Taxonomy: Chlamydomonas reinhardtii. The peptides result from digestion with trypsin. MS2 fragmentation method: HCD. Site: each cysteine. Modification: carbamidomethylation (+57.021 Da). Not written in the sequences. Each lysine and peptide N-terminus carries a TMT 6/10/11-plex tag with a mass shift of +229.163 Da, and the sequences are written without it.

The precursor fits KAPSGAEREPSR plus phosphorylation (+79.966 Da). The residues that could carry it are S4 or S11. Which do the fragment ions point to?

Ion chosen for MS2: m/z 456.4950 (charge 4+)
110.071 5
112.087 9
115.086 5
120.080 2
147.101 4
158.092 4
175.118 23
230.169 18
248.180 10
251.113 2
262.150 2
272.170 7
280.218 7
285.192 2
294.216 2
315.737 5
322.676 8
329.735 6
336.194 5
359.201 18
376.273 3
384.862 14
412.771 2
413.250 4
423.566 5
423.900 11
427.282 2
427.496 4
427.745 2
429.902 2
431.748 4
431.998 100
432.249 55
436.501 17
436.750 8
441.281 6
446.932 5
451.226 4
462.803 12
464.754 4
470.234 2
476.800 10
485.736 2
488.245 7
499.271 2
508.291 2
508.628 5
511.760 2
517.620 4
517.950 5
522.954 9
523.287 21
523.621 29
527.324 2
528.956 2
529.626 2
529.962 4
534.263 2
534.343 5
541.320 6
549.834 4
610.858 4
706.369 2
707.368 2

The modification lies on S4, hence KAPS[Phospho]GAEREPSR. Agreement with y5^2 at 322.676, y3 at 359.201 and y4 at 488.245 is found for S4 but not for S11.

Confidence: secure, 99%
Peak labels:
- 431.998: p-H3PO4^4
- 432.249: p-H3PO4^4+i
- 175.118: y1
- 359.201: y3
- 230.169: intact tag
- 476.800: b6-H3PO4^2
- 112.087: immonium R-NH3
- 322.676: y5^2
- 488.245: y4
- 441.281: b5-H3PO4^2
- 329.735: b2^2
- 541.320: b7-H3PO4^2
- 451.226: y8^2
- 158.092: y1-NH3
- 470.234: y4-H2O
- 294.216: b1^2
- 412.771: b4-H3PO4^2
- 534.263: y10-H3PO4^2
- 485.736: y9-H3PO4^2
- 262.150: y2